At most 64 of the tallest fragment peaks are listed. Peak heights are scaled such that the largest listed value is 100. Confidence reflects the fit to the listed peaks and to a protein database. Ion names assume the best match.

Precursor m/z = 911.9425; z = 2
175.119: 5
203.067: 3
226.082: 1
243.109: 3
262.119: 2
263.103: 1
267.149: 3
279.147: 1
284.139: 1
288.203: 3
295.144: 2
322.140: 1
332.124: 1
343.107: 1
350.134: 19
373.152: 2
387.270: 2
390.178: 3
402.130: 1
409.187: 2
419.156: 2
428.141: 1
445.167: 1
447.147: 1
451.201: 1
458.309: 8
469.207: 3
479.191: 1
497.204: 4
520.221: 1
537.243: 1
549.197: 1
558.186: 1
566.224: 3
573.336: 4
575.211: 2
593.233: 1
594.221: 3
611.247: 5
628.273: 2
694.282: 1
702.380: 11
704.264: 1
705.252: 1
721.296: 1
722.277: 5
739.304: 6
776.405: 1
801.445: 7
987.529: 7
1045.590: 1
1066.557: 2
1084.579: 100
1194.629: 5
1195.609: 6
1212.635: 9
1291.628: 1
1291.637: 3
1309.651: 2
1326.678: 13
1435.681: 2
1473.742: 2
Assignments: 175.12 [y1], 203.07 [b2], 243.11 [NQ internal], 262.12 [FN internal], 263.10 [DF internal], 267.15 [FF-CO internal], 284.14 [PW internal], 288.20 [y2], 295.14 [FF internal], 322.14 [a3], 332.12 [b3-H2O], 350.13 [b3], 387.27 [y3], 390.18 [FNQ internal], 409.19 [FFN internal], 458.31 [y4], 469.21 [a4], 479.19 [b4-H2O], 497.20 [b4], 537.24 [FFNQ internal], 573.34 [y5], 593.23 [b5-H2O], 594.22 [b5-NH3], 611.25 [b5], 702.38 [y6], 721.30 [b6-H2O], 722.28 [b6-NH3], 739.30 [b6], 801.45 [y7], 987.53 [y8], 1066.56 [y9-H2O], 1084.58 [y9], 1194.63 [y10-H2O], 1195.61 [y10-NH3], 1212.64 [y10], 1309.65 [y11-NH3], 1326.68 [y11], 1473.74 [y12]
Match: SDFFNQPWVEDAVIR
Chance of being right: 0.99
Modifications: none | Molecular formula: C84H119N21O25 | Mass error: +1.0 ppm | Share of listed intensity explained: 88% | Cleavages seen: 13 of 14 | From protein: SWI/SNF complex component SNF12 homolog (At5g14170, Q9FMT4) | Taxon: Arabidopsis thaliana | Neutral mass: 1821.870 Da

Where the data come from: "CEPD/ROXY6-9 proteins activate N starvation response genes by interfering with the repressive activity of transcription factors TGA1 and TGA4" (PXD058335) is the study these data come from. The biological source of the sample is Arabidopsis thaliana. Recorded for this sample: strain: Col-0; material: root; treatment: biotin 150 µM, 1 h; extract: streptavidin pull-down of biotinylated proteins. Digestion protease: trypsin. Tandem mass spectra were obtained on Q Exactive HF. The software merged each recognised isotope cluster into one peak at charge 1.